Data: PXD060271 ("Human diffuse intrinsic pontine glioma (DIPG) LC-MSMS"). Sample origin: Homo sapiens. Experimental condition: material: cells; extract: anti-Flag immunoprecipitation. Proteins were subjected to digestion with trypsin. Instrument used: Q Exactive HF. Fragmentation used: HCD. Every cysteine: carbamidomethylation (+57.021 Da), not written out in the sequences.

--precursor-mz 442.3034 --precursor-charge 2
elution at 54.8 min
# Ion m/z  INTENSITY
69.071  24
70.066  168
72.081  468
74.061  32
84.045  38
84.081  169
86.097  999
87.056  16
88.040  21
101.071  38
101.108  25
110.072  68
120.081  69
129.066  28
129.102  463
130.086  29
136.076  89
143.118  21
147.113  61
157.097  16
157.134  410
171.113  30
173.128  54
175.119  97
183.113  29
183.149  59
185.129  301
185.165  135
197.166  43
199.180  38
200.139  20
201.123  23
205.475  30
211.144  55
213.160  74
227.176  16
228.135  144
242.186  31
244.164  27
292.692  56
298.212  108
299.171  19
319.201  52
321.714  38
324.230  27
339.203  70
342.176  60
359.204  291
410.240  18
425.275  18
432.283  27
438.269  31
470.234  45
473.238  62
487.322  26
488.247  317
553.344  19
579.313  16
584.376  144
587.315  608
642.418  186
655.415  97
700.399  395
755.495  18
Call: KIPLITAK (confidence 0.95)
Chemical formula: C42H78N10O10
Monoisotopic mass: 882.5902 Da
Mass error: +2.3 ppm
Explained intensity: 33%
Backbone bonds with an ion: 5 of 7
Stretches of unproven order: P3-L4, T6-A7
Peak assignments:
y1	147.11
y3	319.20
y4	432.28
y6	642.42
y6++	321.71
y7	755.50
b2	242.19
y1-H2O	129.10
y1-NH3	130.09
y2-H2O	200.14
y2-NH3	201.12
a1	101.11
int. IPL	324.23
int. PLIT	425.28
imm(P)	70.07
imm(T)	74.06
imm(K-NH3)	84.08
imm(L/I)	86.10